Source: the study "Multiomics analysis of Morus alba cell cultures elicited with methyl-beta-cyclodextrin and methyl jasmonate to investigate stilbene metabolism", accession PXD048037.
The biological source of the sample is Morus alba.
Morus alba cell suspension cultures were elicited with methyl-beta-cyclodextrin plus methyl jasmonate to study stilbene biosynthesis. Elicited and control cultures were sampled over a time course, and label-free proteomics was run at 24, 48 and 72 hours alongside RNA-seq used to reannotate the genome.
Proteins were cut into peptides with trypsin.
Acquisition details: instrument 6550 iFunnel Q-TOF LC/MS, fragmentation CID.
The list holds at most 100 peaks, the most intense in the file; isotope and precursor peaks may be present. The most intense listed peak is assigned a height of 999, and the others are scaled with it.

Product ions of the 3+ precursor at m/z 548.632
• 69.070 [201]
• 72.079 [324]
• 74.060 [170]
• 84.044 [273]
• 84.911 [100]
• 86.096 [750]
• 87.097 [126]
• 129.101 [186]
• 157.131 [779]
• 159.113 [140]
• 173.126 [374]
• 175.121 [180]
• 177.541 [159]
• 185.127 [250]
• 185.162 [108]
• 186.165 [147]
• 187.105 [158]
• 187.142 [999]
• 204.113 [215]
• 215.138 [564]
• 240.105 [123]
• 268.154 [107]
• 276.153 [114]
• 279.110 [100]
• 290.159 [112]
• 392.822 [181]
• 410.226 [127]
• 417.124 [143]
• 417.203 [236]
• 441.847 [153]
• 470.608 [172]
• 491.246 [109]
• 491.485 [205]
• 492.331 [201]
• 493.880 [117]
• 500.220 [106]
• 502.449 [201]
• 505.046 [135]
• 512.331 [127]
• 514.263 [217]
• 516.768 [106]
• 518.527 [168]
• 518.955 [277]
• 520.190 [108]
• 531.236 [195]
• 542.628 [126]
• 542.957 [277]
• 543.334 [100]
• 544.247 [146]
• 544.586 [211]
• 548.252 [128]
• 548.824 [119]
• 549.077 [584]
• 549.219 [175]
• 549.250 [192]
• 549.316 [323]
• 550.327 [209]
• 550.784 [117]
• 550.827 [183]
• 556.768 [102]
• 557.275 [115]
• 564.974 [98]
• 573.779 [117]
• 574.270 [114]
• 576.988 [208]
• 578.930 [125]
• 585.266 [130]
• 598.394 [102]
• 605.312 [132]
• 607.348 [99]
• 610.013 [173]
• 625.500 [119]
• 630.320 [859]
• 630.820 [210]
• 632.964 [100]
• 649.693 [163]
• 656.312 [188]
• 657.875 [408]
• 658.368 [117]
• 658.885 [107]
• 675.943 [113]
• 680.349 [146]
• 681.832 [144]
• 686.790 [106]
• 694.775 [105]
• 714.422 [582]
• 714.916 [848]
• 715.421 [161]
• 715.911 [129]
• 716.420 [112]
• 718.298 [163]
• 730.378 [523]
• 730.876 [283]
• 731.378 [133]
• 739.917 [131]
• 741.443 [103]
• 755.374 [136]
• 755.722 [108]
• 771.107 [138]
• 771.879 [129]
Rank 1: ALTVLDYLVAHGSER
Reliability: 99%
PTMs: none
Formula: C73H118N20O23
Theoretical neutral mass: 1642.8679 Da
Backbone bonds with an ion: 7 of 14
Observed mass: 1642.874 Da
Identified fragments: 72.079 -> imm. V, 74.060 -> imm. T, 84.044 -> imm. E-H2O, 86.096 -> imm. L/I, 157.131 -> a2, 175.121 -> y1, 185.127 -> b2, 491.246 -> VLDY internal, 542.628 -> parent-H2O^3+, 542.957 -> parent-NH3^3+, 573.779 -> y10^2+, 585.266 -> y5, 630.320 -> y11^2+, 630.820 -> y11^2+ M+1, 656.312 -> y6, 730.378 -> y13^2+, 730.876 -> y13^2+ M+1, 731.378 -> y13^2+ M+2, 755.374 -> y7